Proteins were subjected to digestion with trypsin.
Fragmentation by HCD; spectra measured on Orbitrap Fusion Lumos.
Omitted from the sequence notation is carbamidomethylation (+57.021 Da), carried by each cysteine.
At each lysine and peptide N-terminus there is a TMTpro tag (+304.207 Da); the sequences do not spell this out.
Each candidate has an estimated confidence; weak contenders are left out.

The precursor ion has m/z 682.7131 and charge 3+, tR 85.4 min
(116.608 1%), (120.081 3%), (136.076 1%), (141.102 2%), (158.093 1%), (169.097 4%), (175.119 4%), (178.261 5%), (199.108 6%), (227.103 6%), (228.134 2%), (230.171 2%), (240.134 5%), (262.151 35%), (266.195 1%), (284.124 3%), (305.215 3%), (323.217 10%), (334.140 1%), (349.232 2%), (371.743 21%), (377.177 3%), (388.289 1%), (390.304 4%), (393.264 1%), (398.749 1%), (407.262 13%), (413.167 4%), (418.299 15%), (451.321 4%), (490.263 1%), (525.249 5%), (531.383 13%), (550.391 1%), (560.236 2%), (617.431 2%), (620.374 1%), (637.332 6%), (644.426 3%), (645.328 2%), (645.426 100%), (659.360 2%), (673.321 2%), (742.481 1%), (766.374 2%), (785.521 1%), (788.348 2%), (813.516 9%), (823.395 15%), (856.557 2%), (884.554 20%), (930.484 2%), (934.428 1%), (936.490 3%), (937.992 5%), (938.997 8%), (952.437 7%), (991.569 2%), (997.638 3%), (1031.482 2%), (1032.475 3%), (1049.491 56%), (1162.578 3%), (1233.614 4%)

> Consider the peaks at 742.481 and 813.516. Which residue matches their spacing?
Observed 71.035, residue mass 71.037, matched to alanine (A).

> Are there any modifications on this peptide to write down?
Yes, the peptide bears deamidation on Q11.

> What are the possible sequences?
1) ILNPAAIPEGQ[Deamidated]FIDSR, probability 99%

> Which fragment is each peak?
120.081 F immonium, 141.102 internal-PA-CO, 158.093 y1-NH3+, 169.097 internal-PA, 175.119 y1+, 199.108 internal-PE-CO, 227.103 internal-PE, 228.134 internal-LN, 240.134 internal-PAA, 262.151 y2+, 284.124 internal-PEG, 305.215 intact tag, 334.140 internal-GQ[Deamidated]F, 377.177 y3+, 390.304 a1+, 413.167 internal-PEGQ[Deamidated], 418.299 b1+, 490.263 y4+, 525.249 y9++, 531.383 b2+, 560.236 internal-PEGQ[Deamidated]F, 617.431 a3+, 637.332 y5+, 645.426 b3+, 673.321 internal-PEGQ[Deamidated]FI, 742.481 b4+, 766.374 y6+, 785.521 a5+, 813.516 b5+, 823.395 y7+, 856.557 a6+, 884.554 b6+, 934.428 y8-H2O+, 952.437 y8+, 997.638 b7+, 1031.482 y9-H2O+, 1049.491 y9+, 1162.578 y10+, 1233.614 y11+

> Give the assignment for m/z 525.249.
That's y9++ at m/z 525.249, in other words the last 9 residues (PEGQFIDSR), charge 2+.

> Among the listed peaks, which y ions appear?
y1, y2, y3, y4, y5, y6, y7, y8, y9, y10 and y11.

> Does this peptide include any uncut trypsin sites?
No missed sites.

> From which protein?
Myosin-6 (Myh6, Q02566), residues 726 to 741 (shared; other genes: 1).